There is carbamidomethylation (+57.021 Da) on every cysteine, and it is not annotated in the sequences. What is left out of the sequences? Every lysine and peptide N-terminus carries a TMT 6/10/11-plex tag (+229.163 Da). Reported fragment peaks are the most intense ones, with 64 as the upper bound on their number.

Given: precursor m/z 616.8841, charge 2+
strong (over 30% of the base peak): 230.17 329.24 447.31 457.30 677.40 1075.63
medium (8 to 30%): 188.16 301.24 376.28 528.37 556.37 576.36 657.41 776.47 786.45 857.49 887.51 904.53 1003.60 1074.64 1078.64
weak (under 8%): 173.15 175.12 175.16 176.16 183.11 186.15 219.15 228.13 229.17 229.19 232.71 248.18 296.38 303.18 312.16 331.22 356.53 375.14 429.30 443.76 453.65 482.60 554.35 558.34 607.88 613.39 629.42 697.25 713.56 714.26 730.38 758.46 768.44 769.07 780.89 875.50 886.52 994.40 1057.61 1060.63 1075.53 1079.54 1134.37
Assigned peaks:
  228.13 internal QV
  230.17 whole tag
  301.24 a1
  329.24 b1
  376.28 y1
  429.30 a2
  443.76 y6-H2O(2+)
  447.31 y2
  457.30 b2
  528.37 a3
  556.37 b3
  558.34 y3-H2O
  576.36 y3
  607.88 prec-H2O(2+)
  629.42 a4
  657.41 b4
  677.40 y4
  758.46 y5-H2O
  768.44 b5-H2O
  776.47 y5
  786.45 b5
  857.49 b6
  886.52 y6-H2O
  887.51 y6-NH3
  904.53 y6
Call: VQVTEAK [0.99]
Mods: only the fixed ones
Elemental formula: C49[13C]8H99N11[15N]2O16
Monoisotopic mass: 1231.7542 Da
Mass error: -0.4 ppm
Backbone bonds with an ion: 6 of 6
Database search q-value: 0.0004
Protein: ATP-binding cassette sub-family C member 3 (ABCC3, O15438)
Observed mass: 1231.754 Da
Stretches of unproven order: none

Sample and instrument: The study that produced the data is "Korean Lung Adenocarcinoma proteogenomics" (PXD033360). Sample organism: Homo sapiens. Sample conditions: material: lung tissue; clinical group: never-smoker lung adenocarcinoma without EGFR or ALK alteration; extract: tryptic peptides, high-pH reversed-phase fraction, global proteome; fraction: 20. For digestion, trypsin was used. These are HCD spectra acquired on Q Exactive.